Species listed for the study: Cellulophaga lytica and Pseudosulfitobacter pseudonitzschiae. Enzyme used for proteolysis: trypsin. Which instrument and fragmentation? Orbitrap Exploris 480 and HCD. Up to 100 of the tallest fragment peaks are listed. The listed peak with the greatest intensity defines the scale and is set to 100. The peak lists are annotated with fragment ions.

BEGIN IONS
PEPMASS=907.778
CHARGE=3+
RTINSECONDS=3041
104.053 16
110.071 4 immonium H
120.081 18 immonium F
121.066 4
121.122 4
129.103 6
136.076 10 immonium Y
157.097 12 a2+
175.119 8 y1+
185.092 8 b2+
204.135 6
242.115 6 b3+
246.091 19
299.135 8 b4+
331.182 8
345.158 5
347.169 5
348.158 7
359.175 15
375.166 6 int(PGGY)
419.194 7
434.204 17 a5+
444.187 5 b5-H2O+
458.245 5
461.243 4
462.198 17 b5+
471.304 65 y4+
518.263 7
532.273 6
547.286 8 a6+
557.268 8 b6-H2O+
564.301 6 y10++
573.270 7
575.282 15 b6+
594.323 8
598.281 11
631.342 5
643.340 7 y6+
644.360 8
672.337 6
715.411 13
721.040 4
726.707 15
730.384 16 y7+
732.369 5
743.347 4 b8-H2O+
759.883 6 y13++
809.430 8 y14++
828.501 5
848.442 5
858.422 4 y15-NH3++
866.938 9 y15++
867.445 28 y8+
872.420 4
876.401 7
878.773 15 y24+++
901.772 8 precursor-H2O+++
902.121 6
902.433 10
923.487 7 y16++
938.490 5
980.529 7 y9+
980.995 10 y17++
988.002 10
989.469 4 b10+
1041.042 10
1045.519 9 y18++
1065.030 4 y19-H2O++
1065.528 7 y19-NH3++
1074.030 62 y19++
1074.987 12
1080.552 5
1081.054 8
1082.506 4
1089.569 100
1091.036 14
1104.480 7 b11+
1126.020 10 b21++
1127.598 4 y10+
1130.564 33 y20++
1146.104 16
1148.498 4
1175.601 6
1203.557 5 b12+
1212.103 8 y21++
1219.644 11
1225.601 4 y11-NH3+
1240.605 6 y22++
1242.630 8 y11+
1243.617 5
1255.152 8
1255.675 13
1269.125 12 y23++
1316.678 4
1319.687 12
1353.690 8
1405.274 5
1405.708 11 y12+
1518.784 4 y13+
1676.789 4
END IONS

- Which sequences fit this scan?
  SPGGYLGEDIDVLYDFIHSGDPAKR
Est. probability: 99%
Could also be: none in contention